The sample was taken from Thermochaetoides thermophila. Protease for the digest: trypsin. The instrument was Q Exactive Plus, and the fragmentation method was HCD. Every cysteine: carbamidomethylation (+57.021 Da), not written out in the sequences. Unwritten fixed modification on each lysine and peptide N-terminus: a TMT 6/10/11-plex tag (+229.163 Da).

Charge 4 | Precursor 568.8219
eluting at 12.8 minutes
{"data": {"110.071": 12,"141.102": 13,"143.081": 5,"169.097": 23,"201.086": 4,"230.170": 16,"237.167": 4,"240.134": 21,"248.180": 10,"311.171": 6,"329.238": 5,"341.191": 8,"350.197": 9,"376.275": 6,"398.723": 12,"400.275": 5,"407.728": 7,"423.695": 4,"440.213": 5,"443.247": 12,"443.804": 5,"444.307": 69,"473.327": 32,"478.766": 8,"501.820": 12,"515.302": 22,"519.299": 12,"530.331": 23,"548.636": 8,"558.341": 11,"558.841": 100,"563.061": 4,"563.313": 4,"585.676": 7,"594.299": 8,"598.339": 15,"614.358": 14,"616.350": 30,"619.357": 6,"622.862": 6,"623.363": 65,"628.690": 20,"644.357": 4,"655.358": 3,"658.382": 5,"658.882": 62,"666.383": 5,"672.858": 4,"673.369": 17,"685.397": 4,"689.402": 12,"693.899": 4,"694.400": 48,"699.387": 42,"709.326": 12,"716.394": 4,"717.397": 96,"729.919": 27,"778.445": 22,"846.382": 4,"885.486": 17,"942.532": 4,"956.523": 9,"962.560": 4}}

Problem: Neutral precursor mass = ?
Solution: 2271.258 Da, from (m/z − 1.00728) × 4.

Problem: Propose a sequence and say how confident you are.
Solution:
#1 VADTTPAAAEGGN[Deamidated]GKPK | high, 98%

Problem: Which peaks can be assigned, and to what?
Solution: 376.275 y1, 473.327 y2, 237.167 y2++, 444.307 y4++, 501.820 y5++, 530.331 y6++, 558.841 y7++, 623.363 y8++, 658.882 y9++, 694.400 y10++, 729.919 y11++, 778.445 y12++, 519.299 y12+++, 329.238 b1, 400.275 b2, 515.302 b3, 616.350 b4, 717.397 b5, 885.486 b7, 956.523 b8, 614.358 y8-H2O++, 685.397 y10-H2O++, 598.339 b4-H2O, 699.387 b5-H2O, 689.402 a5, 141.102 int PA-CO, 143.081 int AA, 169.097 int PA, 201.086 int AE, 240.134 int PAA, 311.171 int PAAA, 440.213 int PAAAE, 230.170 cleaved tag

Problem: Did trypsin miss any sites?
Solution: It has none.